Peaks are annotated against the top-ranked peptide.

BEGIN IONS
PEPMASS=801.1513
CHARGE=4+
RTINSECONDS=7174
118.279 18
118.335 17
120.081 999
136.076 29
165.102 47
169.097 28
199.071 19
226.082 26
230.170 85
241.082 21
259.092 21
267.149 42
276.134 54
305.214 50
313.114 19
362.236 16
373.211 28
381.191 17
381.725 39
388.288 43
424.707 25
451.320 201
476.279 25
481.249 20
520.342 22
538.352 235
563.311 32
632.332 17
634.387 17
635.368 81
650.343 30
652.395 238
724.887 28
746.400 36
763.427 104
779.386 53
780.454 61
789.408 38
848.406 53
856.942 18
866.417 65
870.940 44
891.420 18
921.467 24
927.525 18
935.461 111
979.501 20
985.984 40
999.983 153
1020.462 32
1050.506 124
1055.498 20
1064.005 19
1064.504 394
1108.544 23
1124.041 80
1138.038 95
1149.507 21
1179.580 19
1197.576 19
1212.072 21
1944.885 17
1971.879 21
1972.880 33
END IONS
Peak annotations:
- y1+ +K[TMTpro], 451.320
- y2+ +S, 538.352
- y3+ +N, 652.395
- y4+ +Q, 780.454
- y5+ +F, 927.525
- b1+ +[TMTpro]-G, 362.236
- b2+ +N, 476.279
- b3+ +S, 563.311
- b4+ +S, 650.343
- b5+ +E, 779.386
- b6+ +S, 866.417
- b7+ +I, 979.501
- b8+ +E, 1108.544
- b9+ +A, 1179.580
- b11++ +IR, 724.887
- b12++ +E, 789.408
- b13++ +Y, 870.940
- b14++ +E, 935.461
- b15++ +E, 999.983
- b16++ +E, 1064.504
- b17++ +F, 1138.038
- y2-H2O+, 520.342
- y3-H2O+, 634.387
- y3-NH3+, 635.368
- y4-NH3+, 763.427
- y4-H2O++, 381.725
- b4-H2O+, 632.332
- b6-H2O+, 848.406
- b16-H2O++, 1055.498
- int EE-H2O, 241.082
- int EE, 259.092
- int FQ, 276.134
- imm(F), 120.081
- imm(Y), 136.076
- intact tag, 305.214
Top candidate: [TMTpro]-GNSSESIEAIREYEEEFFQNSK[TMTpro] [very strong]
Modifications: a TMTpro tag on the N-terminus and a TMTpro tag on K22
Elemental formula: C127[13C]14H215N31[15N]4O49
Calculated monoisotopic mass: 3200.5759 Da
Mass error: +0.1 ppm
Backbone bonds with an ion: 20 of 21
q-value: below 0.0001
Measured neutral mass: 3200.576 Da
Order not fixed by the main ion series: I10-R11

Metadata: Species of origin: Homo sapiens. Digestion was done with trypsin. Fragmentation was carried out by HCD, with Orbitrap Exploris 480 as the instrument.